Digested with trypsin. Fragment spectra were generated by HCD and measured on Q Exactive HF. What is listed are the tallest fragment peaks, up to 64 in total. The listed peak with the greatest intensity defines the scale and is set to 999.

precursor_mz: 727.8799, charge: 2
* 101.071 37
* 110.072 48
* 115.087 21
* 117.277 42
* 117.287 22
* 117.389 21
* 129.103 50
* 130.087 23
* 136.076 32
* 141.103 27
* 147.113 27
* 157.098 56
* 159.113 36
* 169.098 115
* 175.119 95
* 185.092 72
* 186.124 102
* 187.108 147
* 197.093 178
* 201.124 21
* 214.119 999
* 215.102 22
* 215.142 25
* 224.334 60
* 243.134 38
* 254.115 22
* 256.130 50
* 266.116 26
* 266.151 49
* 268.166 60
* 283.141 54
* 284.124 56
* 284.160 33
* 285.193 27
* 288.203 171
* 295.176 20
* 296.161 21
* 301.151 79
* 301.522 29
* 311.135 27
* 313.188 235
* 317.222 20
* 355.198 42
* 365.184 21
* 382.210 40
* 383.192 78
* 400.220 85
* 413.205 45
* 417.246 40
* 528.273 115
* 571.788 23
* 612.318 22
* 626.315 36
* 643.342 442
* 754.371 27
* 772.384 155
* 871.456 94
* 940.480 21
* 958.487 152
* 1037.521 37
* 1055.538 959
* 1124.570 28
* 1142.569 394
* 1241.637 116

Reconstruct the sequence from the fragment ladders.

Precursor (2+) at m/z 727.8799: neutral mass 1453.745 Da.

For the y series, read from the C-terminus and start from water plus a proton (19.018):
y1 175.119: +156.101 = R
y2 288.203: +113.084 = L/I
y3 417.246: +129.043 = E
y5 643.342: +226.096 = a mass that would fit E + P
y6 772.384: +129.042 = E
y7 871.456: +99.072 = V
y8 958.487: +87.031 = S
y9 1055.538: +97.051 = P
y10 1142.569: +87.031 = S
y11 1241.637: +99.068 = V
From the final y ion to the whole peptide (MH+): 213.12 = a mass that would fit G + R, or N + V

From the N-terminus, the b series, with one proton (1.007) as its origin:
b2 214.119: +213.112 = a mass that would fit G + R, or N + V
b3 313.188: +99.069 = V
b4 400.220: +87.032 = S

Result: [213.112]VSPSVE[226.096]ELR, incomplete where a mass is shown. L = Leu or Ile.

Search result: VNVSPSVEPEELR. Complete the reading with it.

213.112 Da is VN, whose residues add up to 213.111.
226.096 Da is PE, whose residues add up to 226.095.
The peptide's calculated mass is 1453.741 Da.

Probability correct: 99%
Fragment ions: 157.098 internal SP-CO, 159.113 internal VS-CO, 169.098 internal VS-H2O, 175.119 y1, 185.092 internal SP, 186.124 a2, 187.108 internal VS, 197.093 b2-NH3, 214.119 b2, 243.134 internal EL, 266.151 internal VSP-H2O, 283.141 internal NVS-H2O, 284.160 internal VSP, 285.193 a3, 288.203 y2, 295.176 b3-H2O, 296.161 b3-NH3, 301.151 internal NVS, 313.188 b3, 382.210 b4-H2O, 383.192 b4-NH3, 400.220 b4, 413.205 internal PSVE, 417.246 y3, 528.273 y9²⁺, 571.788 y10²⁺, 612.318 y11-H2O²⁺, 626.315 y5-NH3, 643.342 y5, 754.371 y6-H2O, 772.384 y6, 871.456 y7, 940.480 y8-H2O, 958.487 y8, 1037.521 y9-H2O, 1055.538 y9, 1124.570 y10-H2O, 1142.569 y10, 1241.637 y11